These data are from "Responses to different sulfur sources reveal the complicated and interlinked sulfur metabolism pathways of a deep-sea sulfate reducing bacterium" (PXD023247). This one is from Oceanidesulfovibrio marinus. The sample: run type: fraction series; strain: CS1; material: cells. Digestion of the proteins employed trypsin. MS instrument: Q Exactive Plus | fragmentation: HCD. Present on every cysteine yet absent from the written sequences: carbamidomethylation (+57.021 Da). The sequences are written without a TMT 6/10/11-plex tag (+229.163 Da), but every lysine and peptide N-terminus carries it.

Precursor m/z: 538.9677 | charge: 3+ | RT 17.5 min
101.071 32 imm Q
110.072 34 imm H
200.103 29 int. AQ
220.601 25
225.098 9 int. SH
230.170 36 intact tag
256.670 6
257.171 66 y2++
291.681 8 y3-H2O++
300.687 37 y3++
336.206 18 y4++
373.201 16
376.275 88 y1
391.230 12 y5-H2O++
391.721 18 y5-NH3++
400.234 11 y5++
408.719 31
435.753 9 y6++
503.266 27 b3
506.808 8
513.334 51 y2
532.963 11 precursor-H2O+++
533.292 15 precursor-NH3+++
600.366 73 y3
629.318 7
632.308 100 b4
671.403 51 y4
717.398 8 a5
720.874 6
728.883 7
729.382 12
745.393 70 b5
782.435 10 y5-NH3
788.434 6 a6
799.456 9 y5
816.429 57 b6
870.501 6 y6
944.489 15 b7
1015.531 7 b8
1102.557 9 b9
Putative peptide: ASDELAQASHK
Chance of being right: 0.99
Also possible: none in contention
Modified residues: only the fixed ones
Share of listed intensity explained: 89%
Bond coverage: 8 of 10
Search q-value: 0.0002
Organism: Oceanidesulfovibrio marinus
Precursor neutral mass: 1613.881 Da